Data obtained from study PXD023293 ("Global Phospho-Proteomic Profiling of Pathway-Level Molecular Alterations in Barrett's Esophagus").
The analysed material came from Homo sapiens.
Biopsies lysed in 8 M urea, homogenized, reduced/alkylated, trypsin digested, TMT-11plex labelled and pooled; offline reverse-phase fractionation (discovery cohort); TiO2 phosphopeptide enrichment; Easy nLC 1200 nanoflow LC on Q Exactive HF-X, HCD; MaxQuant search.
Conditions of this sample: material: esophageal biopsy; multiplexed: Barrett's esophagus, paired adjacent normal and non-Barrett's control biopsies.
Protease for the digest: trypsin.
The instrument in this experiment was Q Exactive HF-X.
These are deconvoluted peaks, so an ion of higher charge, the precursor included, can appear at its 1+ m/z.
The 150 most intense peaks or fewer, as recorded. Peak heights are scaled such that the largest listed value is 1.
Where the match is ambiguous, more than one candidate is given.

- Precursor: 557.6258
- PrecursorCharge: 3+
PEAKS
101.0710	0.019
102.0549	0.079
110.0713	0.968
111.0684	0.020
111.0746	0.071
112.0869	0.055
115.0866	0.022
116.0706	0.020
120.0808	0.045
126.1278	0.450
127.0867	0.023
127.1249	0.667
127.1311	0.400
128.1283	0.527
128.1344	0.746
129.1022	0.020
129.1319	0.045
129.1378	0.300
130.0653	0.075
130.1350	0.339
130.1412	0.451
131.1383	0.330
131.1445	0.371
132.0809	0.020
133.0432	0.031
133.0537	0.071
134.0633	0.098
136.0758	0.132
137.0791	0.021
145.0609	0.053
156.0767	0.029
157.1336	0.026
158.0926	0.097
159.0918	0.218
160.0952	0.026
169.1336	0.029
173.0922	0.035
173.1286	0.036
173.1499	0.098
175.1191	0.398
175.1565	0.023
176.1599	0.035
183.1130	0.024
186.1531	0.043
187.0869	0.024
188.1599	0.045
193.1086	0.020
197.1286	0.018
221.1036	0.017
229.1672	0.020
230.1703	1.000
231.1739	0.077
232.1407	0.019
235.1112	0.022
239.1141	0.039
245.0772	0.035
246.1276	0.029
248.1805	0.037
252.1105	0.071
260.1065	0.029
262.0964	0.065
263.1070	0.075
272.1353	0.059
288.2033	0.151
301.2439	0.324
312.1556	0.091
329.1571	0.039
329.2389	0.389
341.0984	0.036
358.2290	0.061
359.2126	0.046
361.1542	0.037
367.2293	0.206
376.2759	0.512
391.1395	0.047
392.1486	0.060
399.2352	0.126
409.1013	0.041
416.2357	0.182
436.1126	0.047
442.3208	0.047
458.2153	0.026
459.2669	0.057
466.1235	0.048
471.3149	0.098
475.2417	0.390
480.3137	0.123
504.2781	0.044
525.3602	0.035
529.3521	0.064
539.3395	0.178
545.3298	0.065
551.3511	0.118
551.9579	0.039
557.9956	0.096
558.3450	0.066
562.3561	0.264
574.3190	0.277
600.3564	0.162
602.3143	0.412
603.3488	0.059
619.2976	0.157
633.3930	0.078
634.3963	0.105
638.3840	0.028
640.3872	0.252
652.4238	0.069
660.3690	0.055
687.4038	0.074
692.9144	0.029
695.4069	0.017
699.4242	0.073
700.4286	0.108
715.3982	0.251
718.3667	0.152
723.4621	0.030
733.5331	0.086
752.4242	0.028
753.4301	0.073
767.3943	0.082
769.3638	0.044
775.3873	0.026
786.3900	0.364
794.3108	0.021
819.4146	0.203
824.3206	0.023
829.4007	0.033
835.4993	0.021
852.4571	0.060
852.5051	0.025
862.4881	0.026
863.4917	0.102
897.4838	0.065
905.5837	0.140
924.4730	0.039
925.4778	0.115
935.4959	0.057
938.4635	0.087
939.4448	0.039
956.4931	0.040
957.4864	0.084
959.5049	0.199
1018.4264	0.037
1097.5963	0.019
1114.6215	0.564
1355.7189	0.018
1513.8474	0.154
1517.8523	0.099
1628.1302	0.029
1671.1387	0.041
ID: (+229.16)-EGWIHTVC(+57.02)INGR
Estimated confidence: 98%
Alternatives: nothing close
Modifications: a TMT 6/10/11-plex tag on the N-terminus and carbamidomethylation on C8; Molecular formula: C70[13C]4H116N21[15N]O20S; Error: -0.3 ppm; Intensity explained: 52%; Backbone bonds with an ion: 10 of 11; Source protein: Complement factor H (CFH, P08603); Residues: 785-796; Precursor neutral mass: 1669.856 Da; Order not fixed by the main ion series: I9-N10
Matched peaks: 102.0549 -> E immonium, 110.0713 -> H immonium, 111.0746 -> H immonium iso1, 112.0869 -> R-NH3 immonium, 126.1278 -> reporter ion, 127.1249 -> reporter ion, 127.1311 -> reporter ion, 128.1283 -> reporter ion, 128.1344 -> reporter ion, 129.1319 -> reporter ion, 129.1378 -> reporter ion, 130.1350 -> reporter ion, 130.1412 -> reporter ion, 131.1383 -> reporter ion, 131.1445 -> reporter ion, 133.0432 -> C(cam) immonium, 158.0926 -> y1-NH3, 159.0918 -> W immonium, 160.0952 -> W immonium iso1, 175.1191 -> y1, 230.1703 -> whole tag, 231.1739 -> whole tag iso1, 232.1407 -> y2, 329.1571 -> y3-NH3, 359.2126 -> b1, 361.1542 -> internal-TVC(+57.02), 416.2357 -> b2, 459.2669 -> y4, 574.3190 -> a3, 602.3143 -> b3, 619.2976 -> y5, 687.4038 -> a4, 715.3982 -> b4, 718.3667 -> y6, 819.4146 -> y7, 852.4571 -> b5, 935.4959 -> b6-H2O, 938.4635 -> y8-H2O, 939.4448 -> y8-NH3